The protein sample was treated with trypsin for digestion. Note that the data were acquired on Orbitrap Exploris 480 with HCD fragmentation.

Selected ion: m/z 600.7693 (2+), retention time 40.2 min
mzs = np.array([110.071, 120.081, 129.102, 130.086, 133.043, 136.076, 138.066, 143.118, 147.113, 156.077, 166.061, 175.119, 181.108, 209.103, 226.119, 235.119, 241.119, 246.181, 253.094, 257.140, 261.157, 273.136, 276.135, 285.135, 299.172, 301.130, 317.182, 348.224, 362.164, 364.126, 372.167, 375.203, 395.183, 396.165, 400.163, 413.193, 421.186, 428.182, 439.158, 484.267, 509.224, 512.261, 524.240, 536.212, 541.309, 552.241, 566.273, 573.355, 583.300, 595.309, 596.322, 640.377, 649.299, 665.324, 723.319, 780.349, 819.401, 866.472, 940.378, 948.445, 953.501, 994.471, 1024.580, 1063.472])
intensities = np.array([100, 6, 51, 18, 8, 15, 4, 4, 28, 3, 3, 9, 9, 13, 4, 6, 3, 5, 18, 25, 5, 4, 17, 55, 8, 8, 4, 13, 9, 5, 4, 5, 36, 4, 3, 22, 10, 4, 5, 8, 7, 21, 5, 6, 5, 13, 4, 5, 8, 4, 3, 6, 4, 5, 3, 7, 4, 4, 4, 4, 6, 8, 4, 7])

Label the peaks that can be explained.
110.071 imm(H) | 129.102 y1-H2O | 130.086 y1-NH3 | 133.043 imm(C(cam)) | 147.113 y1 | 253.094 b2 | 261.157 y2 | 364.126 b3-H2O | 421.186 y3 | 439.158 b4 | 536.212 y4 | 552.241 b5 | 649.299 y5 | 665.324 b6 | 780.349 b7 | 819.401 y7 | 940.378 b8 | 948.445 y8 | 1063.472 y9

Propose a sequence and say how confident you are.
HDEGILDC(cam)NK (confidence 99%)